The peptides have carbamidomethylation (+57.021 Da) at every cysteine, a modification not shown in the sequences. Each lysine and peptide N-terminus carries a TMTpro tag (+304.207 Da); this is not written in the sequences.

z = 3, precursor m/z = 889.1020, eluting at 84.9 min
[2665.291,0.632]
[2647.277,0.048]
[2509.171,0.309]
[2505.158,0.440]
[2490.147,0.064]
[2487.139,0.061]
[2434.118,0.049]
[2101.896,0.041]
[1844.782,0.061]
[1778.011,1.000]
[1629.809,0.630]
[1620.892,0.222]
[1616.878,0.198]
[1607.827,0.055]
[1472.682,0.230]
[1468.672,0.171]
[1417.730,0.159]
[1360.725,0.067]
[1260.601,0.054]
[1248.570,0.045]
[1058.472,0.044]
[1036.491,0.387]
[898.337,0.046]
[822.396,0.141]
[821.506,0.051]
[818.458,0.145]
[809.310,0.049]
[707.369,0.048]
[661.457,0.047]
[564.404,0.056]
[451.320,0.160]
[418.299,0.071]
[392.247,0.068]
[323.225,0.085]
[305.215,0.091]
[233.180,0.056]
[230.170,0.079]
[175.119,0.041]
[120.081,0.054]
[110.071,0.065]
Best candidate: SWEDVDPDVCSLDEQLK and a sodium ion in place of a proton (+21.982 Da), position not fixed by the fragments (0.90)
Peak annotations: 451.320 y1 | 564.404 y2 | 821.506 y4 | 1417.730 y9 | 1629.809 y11 | 392.247 b1 | 707.369 b3 | 822.396 b4 | 1036.491 b6 | 1248.570 b8 | 1844.782 b13 | 2101.896 b15 | 2665.291 parent | 305.215 tag ion

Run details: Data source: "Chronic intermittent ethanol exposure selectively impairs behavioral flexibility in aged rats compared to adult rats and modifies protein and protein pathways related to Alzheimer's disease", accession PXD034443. The sample under study is from Rattus norvegicus. For digestion, trypsin was used. Mass spectrometer used: Q Exactive HF.